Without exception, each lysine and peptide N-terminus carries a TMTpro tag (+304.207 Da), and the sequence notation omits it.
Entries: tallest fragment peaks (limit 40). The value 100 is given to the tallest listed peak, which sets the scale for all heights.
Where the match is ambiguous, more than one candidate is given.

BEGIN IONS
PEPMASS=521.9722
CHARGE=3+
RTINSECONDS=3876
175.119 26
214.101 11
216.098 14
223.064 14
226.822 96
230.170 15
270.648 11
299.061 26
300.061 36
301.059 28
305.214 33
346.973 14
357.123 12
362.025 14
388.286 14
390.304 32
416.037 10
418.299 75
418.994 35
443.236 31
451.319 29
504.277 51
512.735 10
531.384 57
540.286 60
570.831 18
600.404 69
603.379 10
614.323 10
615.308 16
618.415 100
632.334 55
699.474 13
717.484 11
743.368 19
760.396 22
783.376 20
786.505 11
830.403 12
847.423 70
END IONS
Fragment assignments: y1 +R (175.119), y4 +SLE (504.277), y5 +Q (632.334), y6 +Q (760.396), y7 +S (847.423), b1 +I (418.299), b2 +L (531.384), b3 +S (618.415), b4 +V (717.484), y5-H2O (614.323), y5-NH3 (615.308), y6-NH3 (743.368), y7-NH3 (830.403), b3-H2O (600.404), b4-H2O (699.474), b5-H2O (786.505), a1 (390.304), internal SQ (216.098), cleaved tag (305.214)
Peptide matches:
* ILSVSQQSLER (confident)
Mods: only the fixed ones; Elemental formula: C61[13C]7H119N17[15N]2O22; Theoretical neutral mass: 1562.8953 Da; Precursor mass error: -0.3 ppm; Intensity explained: 58%; Bonds covered: 8 of 10; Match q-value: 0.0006; Measured neutral mass: 1562.895 Da; Residues the ladder does not order: S8-E10

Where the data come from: Digestion protease: trypsin. Instrument of acquisition: Orbitrap Fusion Lumos.